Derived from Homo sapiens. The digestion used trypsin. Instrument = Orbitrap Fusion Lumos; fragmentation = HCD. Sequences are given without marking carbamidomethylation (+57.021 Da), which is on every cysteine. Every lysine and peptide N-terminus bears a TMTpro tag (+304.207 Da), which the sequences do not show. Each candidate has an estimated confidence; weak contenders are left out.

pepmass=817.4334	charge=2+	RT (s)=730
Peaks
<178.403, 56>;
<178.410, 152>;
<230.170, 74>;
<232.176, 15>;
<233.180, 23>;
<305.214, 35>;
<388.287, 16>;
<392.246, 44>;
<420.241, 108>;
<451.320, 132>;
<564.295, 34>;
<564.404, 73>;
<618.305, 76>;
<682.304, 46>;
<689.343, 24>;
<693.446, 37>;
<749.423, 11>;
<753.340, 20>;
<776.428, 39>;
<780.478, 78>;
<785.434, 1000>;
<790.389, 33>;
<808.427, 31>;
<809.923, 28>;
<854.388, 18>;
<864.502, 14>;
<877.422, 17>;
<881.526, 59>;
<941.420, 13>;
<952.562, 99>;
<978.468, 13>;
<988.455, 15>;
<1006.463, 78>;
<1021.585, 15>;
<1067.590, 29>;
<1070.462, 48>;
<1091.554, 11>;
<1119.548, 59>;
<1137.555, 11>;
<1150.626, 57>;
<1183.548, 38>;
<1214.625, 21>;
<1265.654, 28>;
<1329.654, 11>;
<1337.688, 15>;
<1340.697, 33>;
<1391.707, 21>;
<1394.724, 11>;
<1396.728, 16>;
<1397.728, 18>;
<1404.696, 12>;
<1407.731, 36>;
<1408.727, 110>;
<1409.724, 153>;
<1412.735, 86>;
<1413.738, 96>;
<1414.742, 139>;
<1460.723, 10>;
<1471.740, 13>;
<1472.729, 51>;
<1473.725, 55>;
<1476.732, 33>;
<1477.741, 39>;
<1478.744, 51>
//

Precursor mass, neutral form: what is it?
The value is 1632.852 Da, the product of (m/z − 1.00728) and 2.

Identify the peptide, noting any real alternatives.
DM[Oxidation]DATSELK (0.99)

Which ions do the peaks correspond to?
* 451.320 = y1
* 564.404 = y2
* 693.446 = y3
* 780.478 = y4
* 881.526 = y5
* 952.562 = y6
* 1067.590 = y7
* 1214.625 = y8
* 420.241 = b1
* 682.304 = b3
* 753.340 = b4
* 854.388 = b5
* 941.420 = b6
* 1070.462 = b7
* 1183.548 = b8
* 864.502 = y5-NH3
* 1150.626 = y8-CH4SO
* 618.305 = b3-CH4SO
* 689.343 = b4-CH4SO
* 790.389 = b5-CH4SO
* 877.422 = b6-CH4SO
* 1006.463 = b7-CH4SO
* 1119.548 = b8-CH4SO
* 392.246 = a1
* 785.434 = precursor-CH4SO²⁺
* 808.427 = precursor-H2O²⁺
* 305.214 = intact tag

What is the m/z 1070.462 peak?
Ion: b7. m/z: 1070.462. Corresponds to the first 7 residues (DMDATSE), charge 1+.

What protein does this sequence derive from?
ER membrane protein complex subunit 5 (MMGT1, Q8N4V1), residues 69 to 77.